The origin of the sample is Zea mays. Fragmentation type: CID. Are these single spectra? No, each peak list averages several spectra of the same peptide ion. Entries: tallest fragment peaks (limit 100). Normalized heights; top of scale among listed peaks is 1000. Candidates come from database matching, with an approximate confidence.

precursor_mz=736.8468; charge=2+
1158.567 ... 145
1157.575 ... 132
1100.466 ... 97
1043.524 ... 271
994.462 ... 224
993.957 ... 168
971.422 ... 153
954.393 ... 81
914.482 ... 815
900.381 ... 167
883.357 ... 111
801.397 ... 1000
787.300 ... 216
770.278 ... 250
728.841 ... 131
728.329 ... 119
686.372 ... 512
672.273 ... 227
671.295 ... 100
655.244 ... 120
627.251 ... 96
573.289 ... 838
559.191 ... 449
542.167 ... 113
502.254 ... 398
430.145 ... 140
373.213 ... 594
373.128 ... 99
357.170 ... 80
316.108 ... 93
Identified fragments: 373.213 [y3 +PTR]; 502.254 [y4 +E]; 573.289 [y5 +A]; 686.372 [y6 +I]; 801.397 [y7 +D]; 914.482 [y8 +L]; 1043.524 [y9 +E]; 1157.575 [y10 +N]; 316.108 [b3 +DAE]; 430.145 [b4 +N]; 559.191 [b5 +E]; 672.273 [b6 +L]; 787.300 [b7 +D]; 900.381 [b8 +I]; 971.422 [b9 +A]; 1100.466 [b10 +E]; 542.167 [b5-NH3]; 655.244 [b6-NH3]; 770.278 [b7-NH3]; 883.357 [b8-NH3]; 954.393 [b9-NH3]; 728.329 [parent-NH3++]; 357.170 [internal-NEL]; 373.128 [internal-ENE]; 728.841 [parent-NH3++ M+1]; 1158.567 [y10 M+1]
Candidate sequences:
1. DAENELDIAEPTR (confidence 0.99)
Mods: none | Chemical formula: C60H97N17O26 | Intensity explained: 93%